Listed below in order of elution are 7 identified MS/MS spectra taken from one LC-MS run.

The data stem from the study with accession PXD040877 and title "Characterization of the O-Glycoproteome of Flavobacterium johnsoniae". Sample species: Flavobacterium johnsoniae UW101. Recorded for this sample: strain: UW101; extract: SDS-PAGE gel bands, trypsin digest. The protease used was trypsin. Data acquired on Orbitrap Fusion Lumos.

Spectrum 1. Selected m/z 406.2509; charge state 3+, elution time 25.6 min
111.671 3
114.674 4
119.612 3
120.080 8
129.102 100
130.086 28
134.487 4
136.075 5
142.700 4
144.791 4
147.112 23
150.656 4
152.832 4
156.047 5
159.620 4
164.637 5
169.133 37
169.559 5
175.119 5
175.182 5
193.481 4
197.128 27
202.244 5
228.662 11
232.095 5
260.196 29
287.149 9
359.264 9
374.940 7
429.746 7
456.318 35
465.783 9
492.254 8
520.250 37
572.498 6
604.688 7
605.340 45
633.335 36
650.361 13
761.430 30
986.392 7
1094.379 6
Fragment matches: F immonium (120.080); y1-H2O (129.102); y1-NH3 (130.086); y1 (147.112); int(PV-CO) (169.133); int(PV) (197.128); y4^2 (228.662); y2 (260.196); b2-NH3 (287.149); y3 (359.264); b7^2 (429.746); y4 (456.318); a4 (492.254); b4 (520.250); a5 (605.340); b5 (633.335); b6 (761.430)
Best hit: FRESIKPVLK
Posterior probability: 99%
Precursor error: -2.5 ppm
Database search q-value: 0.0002
From protein: Uncharacterized protein (Fjoh_3636, A5FDR7)
Residues: 53-62

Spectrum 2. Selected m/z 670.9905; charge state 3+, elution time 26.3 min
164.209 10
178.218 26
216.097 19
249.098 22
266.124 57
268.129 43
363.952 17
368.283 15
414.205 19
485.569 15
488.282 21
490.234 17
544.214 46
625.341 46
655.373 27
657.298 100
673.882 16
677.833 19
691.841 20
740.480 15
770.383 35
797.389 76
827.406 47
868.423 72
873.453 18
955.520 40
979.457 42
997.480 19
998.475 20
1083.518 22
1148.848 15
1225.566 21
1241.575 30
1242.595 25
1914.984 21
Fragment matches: int(SQ) (216.097); b2-NH3 (249.098); b2 (266.124); b7^2 (414.205); y4 (488.282); y9-NH3^2 (490.234); b4 (544.214); y5 (625.341); b5 (657.298); y13^2 (677.833); b6 (770.383); y7 (797.389); b7 (827.406); y8 (868.423); y9-NH3 (979.457); b9-H2O (997.480); b9-H2O+i (998.475); y10 (1083.518); y12 (1241.575)
Best hit: HQYDIIGTSQAGDHNNIK
Posterior probability: 99%
Precursor error: -2.9 ppm
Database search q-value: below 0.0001
From protein: Molybdopterin molybdenumtransferase (Fjoh_4644, A5FAX6)
Residues: 62-79

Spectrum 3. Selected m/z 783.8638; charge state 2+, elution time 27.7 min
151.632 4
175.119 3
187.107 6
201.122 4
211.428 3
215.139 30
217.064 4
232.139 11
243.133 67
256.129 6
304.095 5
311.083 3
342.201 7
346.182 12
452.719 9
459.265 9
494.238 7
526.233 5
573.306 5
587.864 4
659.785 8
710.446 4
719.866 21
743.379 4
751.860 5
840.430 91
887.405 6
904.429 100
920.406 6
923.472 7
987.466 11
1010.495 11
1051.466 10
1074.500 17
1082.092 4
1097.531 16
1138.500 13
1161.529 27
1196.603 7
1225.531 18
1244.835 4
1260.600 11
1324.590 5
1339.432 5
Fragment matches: y1 (175.119); int(VS) (187.107); a2 (215.139); y2 (232.139); b2 (243.133); b3 (342.201); y3 (346.182); y8^2 (452.719); y4 (459.265); y9-CH4SO^2 (494.238); y9^2 (526.233); y5 (573.306); y7-CH4SO (743.379); precursor-CH4SO^2 (751.860); y8-CH4SO (840.430); y8-NH3 (887.405); y8 (904.429); y9-CH4SO (987.466); y9 (1051.466); y10-CH4SO (1074.500); y10 (1138.500); y11-CH4SO (1161.529); y11 (1225.531); y12-CH4SO (1260.600); y12 (1324.590)
Best hit: LEVSSM[Oxidation]PSM[Oxidation]NLNGR
Posterior probability: 99%
Precursor error: -3.0 ppm
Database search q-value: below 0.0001
From protein: Alpha-2-macroglobulin domain protein (Fjoh_1529, A5FJR3)
Residues: 1428-1441

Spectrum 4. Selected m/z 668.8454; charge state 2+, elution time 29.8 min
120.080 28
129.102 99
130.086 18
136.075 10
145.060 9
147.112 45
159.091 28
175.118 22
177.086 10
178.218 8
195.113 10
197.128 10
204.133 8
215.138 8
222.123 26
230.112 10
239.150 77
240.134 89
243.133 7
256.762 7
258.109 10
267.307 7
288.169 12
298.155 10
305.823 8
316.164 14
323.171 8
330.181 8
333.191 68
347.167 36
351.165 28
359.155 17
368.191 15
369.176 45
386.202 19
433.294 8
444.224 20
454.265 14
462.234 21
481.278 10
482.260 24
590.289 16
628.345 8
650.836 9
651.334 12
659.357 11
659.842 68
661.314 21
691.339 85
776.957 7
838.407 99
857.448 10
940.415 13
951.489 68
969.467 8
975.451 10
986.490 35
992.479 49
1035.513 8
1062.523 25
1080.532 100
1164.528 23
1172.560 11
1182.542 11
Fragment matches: F immonium (120.080); y1-H2O (129.102); y1-NH3 (130.086); y1 (147.112); W immonium (159.091); int(EL-CO) (215.138); int(TQ) (230.112); b2-H2O (239.150); b2-NH3 (240.134); int(EL) (243.133); int(QE) (258.109); y2-NH3 (316.164); y2 (333.191); int(TQE) (359.155); b3-H2O (368.191); b3-NH3 (369.176); b3 (386.202); y3-H2O (444.224); y3 (462.234); b4-H2O (481.278); b4-NH3 (482.260); y4 (590.289); b5-H2O (628.345); precursor-H2O^2 (659.842); y5 (691.339); y6 (838.407); b7-H2O (857.448); y7 (951.489); b8-H2O (986.490); y8-H2O (1062.523); y8 (1080.532); b9-H2O (1172.560)
Best hit: QKELFTQEWK
Posterior probability: 99%
Precursor error: -4.5 ppm
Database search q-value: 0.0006
From protein: Heavy metal efflux pump, CzcA family (Fjoh_4462, A5FBE9)
Residues: 1142-1151

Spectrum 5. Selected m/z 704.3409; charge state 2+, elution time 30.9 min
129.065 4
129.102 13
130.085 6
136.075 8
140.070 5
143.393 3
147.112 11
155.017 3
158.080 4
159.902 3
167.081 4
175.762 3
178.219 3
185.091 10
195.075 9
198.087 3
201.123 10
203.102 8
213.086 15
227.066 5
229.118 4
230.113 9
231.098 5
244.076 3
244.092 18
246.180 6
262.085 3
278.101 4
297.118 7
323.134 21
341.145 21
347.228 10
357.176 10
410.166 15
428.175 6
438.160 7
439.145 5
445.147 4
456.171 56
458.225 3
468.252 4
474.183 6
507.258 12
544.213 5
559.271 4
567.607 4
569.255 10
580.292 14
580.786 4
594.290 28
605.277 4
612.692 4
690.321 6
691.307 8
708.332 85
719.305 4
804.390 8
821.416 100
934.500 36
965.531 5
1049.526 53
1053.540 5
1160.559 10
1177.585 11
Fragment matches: y1-H2O (129.102); y1-NH3 (130.085); y1 (147.112); int(TV) (201.123); a2 (203.102); b2-H2O (213.086); int(DL) (229.118); int(TQ) (230.113); b2 (231.098); int(C[Carbamidomethyl]T-H2O) (244.076); int(QD) (244.092); y2 (246.180); int(C[Carbamidomethyl]T) (262.085); b3-H2O (341.145); y3 (347.228); int(QDL) (357.176); b4-H2O (456.171); int(TQDL) (458.225); b4 (474.183); y4 (507.258); b5-H2O (569.255); y10-H2O^2 (580.292); y10-NH3^2 (580.786); y5 (594.290); y6-H2O (690.321); y6-NH3 (691.307); y6 (708.332); y7-NH3 (804.390); y7 (821.416); y8 (934.500); y9 (1049.526); y10-NH3 (1160.559); y10 (1177.585)
Best hit: ETQDLLNSC[Carbamidomethyl]TVK
Posterior probability: 99%
Precursor error: -2.8 ppm
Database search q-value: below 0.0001
From protein: OmpA/MotB domain protein (Fjoh_2921, A5FFS2)
Residues: 32-43

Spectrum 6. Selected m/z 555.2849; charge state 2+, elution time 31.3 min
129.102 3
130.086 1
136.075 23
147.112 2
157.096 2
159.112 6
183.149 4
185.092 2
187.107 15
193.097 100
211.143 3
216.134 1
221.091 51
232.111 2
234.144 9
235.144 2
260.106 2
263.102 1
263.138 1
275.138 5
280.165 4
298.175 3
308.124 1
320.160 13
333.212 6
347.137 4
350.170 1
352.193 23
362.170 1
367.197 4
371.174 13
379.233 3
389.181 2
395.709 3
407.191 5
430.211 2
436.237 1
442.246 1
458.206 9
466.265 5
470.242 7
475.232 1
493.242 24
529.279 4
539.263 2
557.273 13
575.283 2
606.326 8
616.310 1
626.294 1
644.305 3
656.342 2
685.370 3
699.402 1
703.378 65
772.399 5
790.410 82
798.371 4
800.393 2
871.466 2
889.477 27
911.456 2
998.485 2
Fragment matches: y1-H2O (129.102); y1-NH3 (130.086); Y immonium (136.075); y1 (147.112); int(SP-CO) (157.096); int(VS-CO) (159.112); int(PI-CO) (183.149); int(SP) (185.092); int(VS) (187.107); a2 (193.097); int(PI) (211.143); y2-H2O (216.134); b2 (221.091); int(C[Carbamidomethyl]V-CO) (232.111); y2 (234.144); int(YV-CO) (235.144); int(C[Carbamidomethyl]V) (260.106); int(YV) (263.138); int(SPI-H2O) (280.165); int(SPI) (298.175); b3 (320.160); y3 (333.212); int(C[Carbamidomethyl]VS) (347.137); int(YVS) (350.170); y6^2 (352.193); int(PIC[Carbamidomethyl]) (371.174); b4-H2O (389.181); y7^2 (395.709); b4 (407.191); y8-H2O^2 (436.237); int(SPIC[Carbamidomethyl]) (458.206); int(PIC[Carbamidomethyl]V) (470.242); y4-H2O (475.232); y4 (493.242); int(PIC[Carbamidomethyl]VS) (557.273); y5 (606.326); y6-H2O (685.370); y6 (703.378); y7-H2O (772.399); y7 (790.410); y8-H2O (871.466); y8 (889.477)
Best hit: GYVSPIC[Carbamidomethyl]VSK
Posterior probability: 99%
Precursor error: -3.1 ppm
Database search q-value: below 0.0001
From protein: Proline dehydrogenase (Fjoh_2814, A5FG39)
Residues: 258-267

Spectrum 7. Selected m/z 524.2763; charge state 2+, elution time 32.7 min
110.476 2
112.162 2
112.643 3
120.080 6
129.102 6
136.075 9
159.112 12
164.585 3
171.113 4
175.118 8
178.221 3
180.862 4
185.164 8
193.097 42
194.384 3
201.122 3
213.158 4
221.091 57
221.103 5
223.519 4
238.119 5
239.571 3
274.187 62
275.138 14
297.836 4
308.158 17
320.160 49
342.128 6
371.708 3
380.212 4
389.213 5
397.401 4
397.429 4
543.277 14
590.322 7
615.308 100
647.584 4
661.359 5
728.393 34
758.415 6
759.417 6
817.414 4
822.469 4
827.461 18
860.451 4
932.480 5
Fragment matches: Y immonium (136.075); y1 (175.118); int(VI-CO) (185.164); a2 (193.097); int(VI) (213.158); b2 (221.091); y2 (274.187); y5^2 (308.158); b3 (320.160); int(PED) (342.128); y3 (389.213); y5 (615.308); y6 (728.393); y7 (827.461)
Best hit: GYVIPEDVR
Posterior probability: 99%
Precursor error: -1.5 ppm
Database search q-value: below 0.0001
From protein: ATPase associated with various cellular activities, AAA_3 (Fjoh_0715, A5FM23)
Residues: 288-296
Probable co-eluting peptide: LSSPATLNSR, 2+, precursor 523.28. Ions: b2 (201.122); y5 (590.322); y6 (661.359); y7 (758.415); y9 (932.480)